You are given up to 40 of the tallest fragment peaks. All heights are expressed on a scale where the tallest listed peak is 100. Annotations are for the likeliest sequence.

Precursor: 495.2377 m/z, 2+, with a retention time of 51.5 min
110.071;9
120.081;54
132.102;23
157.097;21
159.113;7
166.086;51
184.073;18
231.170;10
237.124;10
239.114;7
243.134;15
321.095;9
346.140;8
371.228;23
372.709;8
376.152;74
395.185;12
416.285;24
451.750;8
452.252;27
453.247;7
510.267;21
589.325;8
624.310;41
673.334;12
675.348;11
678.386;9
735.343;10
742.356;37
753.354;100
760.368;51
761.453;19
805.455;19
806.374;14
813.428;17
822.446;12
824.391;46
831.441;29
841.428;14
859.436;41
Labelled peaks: immonium H = 110.071, immonium F = 120.081, y1 = 166.086, y2 = 237.124, b2 = 239.114, b4 = 453.247, b5 = 510.267, b6 = 624.310, b7-H2O = 735.343, b7 = 753.354, b8-H2O = 806.374, b8 = 824.391
Peptide candidates:
#1 HTTLGNEAF (secure)
Formula: C43H64N12O15
Backbone bonds with an ion: 6 of 8
Organism: Homo sapiens
Apparently also in the isolation window: SPQKTMSVL/2 at m/z 495.77, with y1 = 132.102, y2 = 231.170, b6 = 673.334, y6 = 678.386, b7 = 760.368, b8 = 859.436

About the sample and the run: Sample from Homo sapiens. Experimental condition: material: primary tumor tissue (colon); clinical group: colorectal adenocarcinoma; extract: HLA class I peptides (W6/32 immunoprecipitation). Data were acquired on peptides that had not been treated with a protease. The mass spectrometer used for acquisition was Orbitrap Ascend.